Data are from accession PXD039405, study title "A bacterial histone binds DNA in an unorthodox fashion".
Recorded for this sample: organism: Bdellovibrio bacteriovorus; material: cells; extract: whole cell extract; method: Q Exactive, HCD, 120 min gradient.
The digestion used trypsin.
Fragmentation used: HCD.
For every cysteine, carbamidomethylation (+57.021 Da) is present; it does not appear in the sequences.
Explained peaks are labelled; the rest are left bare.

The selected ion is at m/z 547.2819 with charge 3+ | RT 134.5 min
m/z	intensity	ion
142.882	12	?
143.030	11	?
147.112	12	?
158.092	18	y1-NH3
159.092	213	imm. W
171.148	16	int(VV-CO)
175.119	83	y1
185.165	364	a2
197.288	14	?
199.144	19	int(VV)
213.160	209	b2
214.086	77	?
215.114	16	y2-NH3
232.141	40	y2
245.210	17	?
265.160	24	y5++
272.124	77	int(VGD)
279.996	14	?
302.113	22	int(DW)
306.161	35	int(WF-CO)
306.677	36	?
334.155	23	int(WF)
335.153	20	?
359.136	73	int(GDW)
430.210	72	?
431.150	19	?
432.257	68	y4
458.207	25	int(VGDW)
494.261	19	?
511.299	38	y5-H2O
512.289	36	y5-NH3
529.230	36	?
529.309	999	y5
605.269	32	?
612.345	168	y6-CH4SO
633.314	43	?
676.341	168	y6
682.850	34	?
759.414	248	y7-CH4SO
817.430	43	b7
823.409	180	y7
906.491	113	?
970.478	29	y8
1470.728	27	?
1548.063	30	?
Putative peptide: IVVGDWFFM(ox)PSLGR [99%]
Mods: oxidation on M9 | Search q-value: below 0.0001 | Protein: Alginate export domain-containing protein (B9G79_02685, A0A1Z3N565) | Residues: 170-183 | Protein's organism: Bdellovibrio bacteriovorus | Observed mass: 1638.824 Da